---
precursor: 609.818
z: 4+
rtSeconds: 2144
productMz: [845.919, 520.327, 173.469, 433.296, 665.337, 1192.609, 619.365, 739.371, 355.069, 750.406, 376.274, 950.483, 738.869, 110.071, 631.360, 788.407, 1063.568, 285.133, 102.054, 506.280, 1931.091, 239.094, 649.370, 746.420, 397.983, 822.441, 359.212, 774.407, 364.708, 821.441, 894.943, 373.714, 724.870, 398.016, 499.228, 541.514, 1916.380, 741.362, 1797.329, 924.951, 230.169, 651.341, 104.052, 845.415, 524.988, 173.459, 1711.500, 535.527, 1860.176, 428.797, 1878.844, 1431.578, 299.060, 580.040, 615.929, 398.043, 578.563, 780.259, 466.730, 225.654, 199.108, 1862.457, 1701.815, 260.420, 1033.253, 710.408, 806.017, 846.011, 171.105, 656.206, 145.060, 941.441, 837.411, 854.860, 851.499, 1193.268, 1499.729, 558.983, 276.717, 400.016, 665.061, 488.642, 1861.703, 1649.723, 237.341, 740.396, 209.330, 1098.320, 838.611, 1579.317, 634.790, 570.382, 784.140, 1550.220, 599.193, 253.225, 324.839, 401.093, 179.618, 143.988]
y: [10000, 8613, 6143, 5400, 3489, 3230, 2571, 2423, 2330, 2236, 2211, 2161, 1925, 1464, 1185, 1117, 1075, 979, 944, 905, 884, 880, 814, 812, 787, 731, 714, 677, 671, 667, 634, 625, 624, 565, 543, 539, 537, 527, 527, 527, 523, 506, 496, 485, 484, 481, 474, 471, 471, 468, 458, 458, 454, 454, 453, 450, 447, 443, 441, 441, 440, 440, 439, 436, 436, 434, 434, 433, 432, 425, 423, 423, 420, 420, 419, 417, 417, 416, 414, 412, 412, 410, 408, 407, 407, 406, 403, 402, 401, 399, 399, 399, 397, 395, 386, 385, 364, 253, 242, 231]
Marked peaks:
376.274,y1
433.296,y2
520.327,y3
649.370,y4
746.420,y5
373.714,y5^2
359.212,b1
506.280,b2
619.365,b3
750.406,b4
821.441,b5
950.483,b6
1063.568,b7
1192.609,b8
665.337,b9^2
738.869,b10^2
788.407,b11^2
845.919,b12^2
631.360,y4-H2O
364.708,y5-H2O^2
145.060,internal SG
285.133,internal HF
499.228,internal HFVD
102.054,Imm-E
104.052,Imm-M
110.071,Imm-H
230.169,intact tag
739.371,b10^2+i
Best hit: (tmt)-EFLMAEIEHFVDPESGK(tmt) (0.99)
Calculated mass: 2435.2448 Da
Protein match: glycine--tRNA ligase (CTHT_0023340, G0S4S3)
Position in protein: 267-283
Species: Chaetomium thermophilum
Neutral mass: 2435.243 Da

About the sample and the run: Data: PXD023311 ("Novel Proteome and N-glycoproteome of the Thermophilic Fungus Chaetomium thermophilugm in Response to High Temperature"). Sample species: Thermochaetoides thermophila. Proteins were proteolysed with trypsin. Spectra from Q Exactive Plus, fragmentation method HCD.